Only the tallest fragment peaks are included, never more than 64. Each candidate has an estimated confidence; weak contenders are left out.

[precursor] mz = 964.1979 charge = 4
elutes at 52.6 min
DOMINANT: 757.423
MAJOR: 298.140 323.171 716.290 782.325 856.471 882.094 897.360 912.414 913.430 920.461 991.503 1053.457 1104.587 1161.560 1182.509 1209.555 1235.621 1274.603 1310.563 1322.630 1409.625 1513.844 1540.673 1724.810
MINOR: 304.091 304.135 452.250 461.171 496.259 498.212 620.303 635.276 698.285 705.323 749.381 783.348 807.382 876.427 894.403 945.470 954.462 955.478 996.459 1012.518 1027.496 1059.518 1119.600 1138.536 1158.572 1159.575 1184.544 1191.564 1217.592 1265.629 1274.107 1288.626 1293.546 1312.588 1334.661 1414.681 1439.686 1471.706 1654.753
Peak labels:
* 1322.630 = y22^2
* 1053.457 = y8
* 912.414 = b9
* 882.094 = y22^3
* 1310.563 = y10
* 716.290 = b7
* 1161.560 = y19^2
* 1182.509 = y9
* 1409.625 = y11
* 1274.603 = y21^2+i
* 298.140 = int(PEA)
* 1209.555 = b12
* 323.171 = int(PPQ)
* 1540.673 = y12
* 1724.810 = y14
* 782.325 = y5
* 897.360 = y6
* 1293.546 = y10-NH3
* 1274.107 = y21^2
* 461.171 = b4
* 698.285 = b7-H2O
* 635.276 = y4
* 705.323 = y11^2
* 620.303 = int(PEAPPQ)
* 498.212 = y3
* 452.250 = int(PSAPV)
* 894.403 = b9-H2O
Sequence: MDVDPSAPVPEAPPQPNC(+57.02)LIALMVQEGVDFHC(+57.02)YR at M+1
Reliability: strong, 85%
PTMs: carbamidomethylation on C18 and carbamidomethylation on C32; Molecular formula: C168H258N44O52S4; Calculated monoisotopic mass: 3851.7780 Da; Bonds covered: 16 of 33; Order not shown by the fragments: M1-D4, P5-A7, P8-V9, P10-A12, P14-Q15, P16-I20, A21-L22, G27-V28, C32-R34

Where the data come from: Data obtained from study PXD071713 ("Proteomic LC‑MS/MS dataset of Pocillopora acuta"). The specimen is from Pocillopora acuta. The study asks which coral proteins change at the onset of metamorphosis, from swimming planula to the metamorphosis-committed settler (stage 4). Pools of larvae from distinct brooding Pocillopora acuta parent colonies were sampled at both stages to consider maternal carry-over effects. Experimental condition: material: whole larvae (pool of 10); time: stage 4 settler. Protein digestion was performed with trypsin. Peptides were fragmented with HCD and the spectra were recorded on Q Exactive HF.